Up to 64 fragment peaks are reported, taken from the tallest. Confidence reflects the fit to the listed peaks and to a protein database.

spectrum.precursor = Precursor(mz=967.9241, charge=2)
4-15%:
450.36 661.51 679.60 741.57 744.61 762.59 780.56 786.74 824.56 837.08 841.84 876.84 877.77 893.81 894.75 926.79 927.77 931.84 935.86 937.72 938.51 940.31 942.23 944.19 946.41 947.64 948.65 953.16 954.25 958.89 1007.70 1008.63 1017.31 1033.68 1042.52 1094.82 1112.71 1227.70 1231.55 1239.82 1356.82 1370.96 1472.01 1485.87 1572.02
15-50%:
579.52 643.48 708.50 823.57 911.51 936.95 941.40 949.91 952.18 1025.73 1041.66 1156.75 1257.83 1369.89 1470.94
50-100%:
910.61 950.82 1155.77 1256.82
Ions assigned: y3 (450.36) | y4 (579.52) | y5 (708.50) | y6 (823.57) | y7 (910.61) | y8 (1041.66) | y9 (1155.77) | y10 (1256.82) | y11 (1369.89) | y12 (1470.94) | y13 (1572.02) | y13++ (786.74) | b6 (679.60) | b7 (780.56) | b8 (894.75) | b9 (1025.73) | b10 (1112.71) | b11 (1227.70) | b12 (1356.82) | b13 (1485.87) | b6-H2O (661.51) | b7-H2O (762.59) | b9-H2O (1007.70) | b9-NH3 (1008.63) | b10-H2O (1094.82) | y6 13C (824.56) | y7 13C (911.51) | y8 13C (1042.52) | y9 13C (1156.75) | y10 13C (1257.83) | y11 13C (1370.96) | y12 13C (1472.01)
Possible peptides:
- SFETTLTNMSDEEFQR: very strong, 99%
Precursor error: -1.4 ppm
Share of listed intensity explained: 62%
Bond coverage: 11 of 15
Neutral mass: 1933.834 Da
Order not fixed by the main ion series: S1-E3, F14-R16

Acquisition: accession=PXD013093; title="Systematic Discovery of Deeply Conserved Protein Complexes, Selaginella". Organism of origin: Selaginella moellendorffii. Recorded for this sample: run type: fraction series; material: green tissue; extract: native protein extract, size exclusion chromatography; fraction: SEC fraction 20. Digest: trypsin. MS used: Orbitrap Fusion Lumos. Expect fragment mass errors of up to 0.5 m/z.